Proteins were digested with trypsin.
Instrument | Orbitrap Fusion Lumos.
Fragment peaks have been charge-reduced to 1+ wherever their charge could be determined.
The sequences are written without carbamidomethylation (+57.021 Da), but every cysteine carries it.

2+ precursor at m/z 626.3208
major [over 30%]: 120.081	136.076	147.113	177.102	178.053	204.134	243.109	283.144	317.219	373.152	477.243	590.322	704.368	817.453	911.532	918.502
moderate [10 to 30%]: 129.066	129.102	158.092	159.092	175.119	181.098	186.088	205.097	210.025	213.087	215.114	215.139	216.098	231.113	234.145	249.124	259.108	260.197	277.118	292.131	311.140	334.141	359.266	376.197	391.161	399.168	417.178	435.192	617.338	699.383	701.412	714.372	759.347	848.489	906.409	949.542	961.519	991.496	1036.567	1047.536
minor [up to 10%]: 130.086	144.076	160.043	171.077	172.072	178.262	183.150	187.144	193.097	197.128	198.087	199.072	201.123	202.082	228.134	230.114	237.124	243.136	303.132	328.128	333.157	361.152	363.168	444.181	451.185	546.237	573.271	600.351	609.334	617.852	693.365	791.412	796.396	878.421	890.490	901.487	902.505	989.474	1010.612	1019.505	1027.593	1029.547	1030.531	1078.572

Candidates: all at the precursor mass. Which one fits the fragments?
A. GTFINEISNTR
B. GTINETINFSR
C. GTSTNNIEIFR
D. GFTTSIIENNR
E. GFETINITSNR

The answer is E.

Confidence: 0.99
Ion assignments:
- 120.081: Imm-F
- 158.092: y1-NH3
- 175.119: y1
- 177.102: a2
- 205.097: b2
- 303.132: int TSN
- 334.141: b3
- 376.197: y3
- 417.178: b4-H2O
- 435.192: b4
- 477.243: y4
- 590.322: y5
- 704.368: y6
- 817.453: y7
- 901.487: y8-NH3
- 918.502: y8
- 1029.547: y9-H2O
- 1030.531: y9-NH3
- 1047.536: y9